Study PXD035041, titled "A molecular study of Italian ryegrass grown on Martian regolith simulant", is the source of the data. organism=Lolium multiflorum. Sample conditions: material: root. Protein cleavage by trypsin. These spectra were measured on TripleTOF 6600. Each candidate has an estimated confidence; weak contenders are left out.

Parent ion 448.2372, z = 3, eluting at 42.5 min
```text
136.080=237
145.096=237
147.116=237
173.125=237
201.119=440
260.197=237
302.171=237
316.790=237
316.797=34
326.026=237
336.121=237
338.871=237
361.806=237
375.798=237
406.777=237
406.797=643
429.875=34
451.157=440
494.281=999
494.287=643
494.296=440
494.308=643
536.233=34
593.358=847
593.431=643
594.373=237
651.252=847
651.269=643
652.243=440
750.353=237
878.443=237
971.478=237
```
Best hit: TVTAM(diox)DVVYALK, 85%
Modifications: dioxidation on M5; Monoisotopic mass: 1341.6850 Da; Precursor error: +3.5 ppm; Matched intensity: 32%; Bond coverage: 8 of 11; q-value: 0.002; Neutral mass: 1341.690 Da; Order not shown by the fragments: T1-V2, A4-M5, Y9-A10
Identified fragments: y(1) 147.116, a(2) 173.125, b(2) 201.119, y(2) 260.197, b(3) 302.171, internal-TAM(diox) 336.121, y(4) 494.296, b(5) 536.233, y(5) 593.358, b(6) 651.269, b(7) 750.353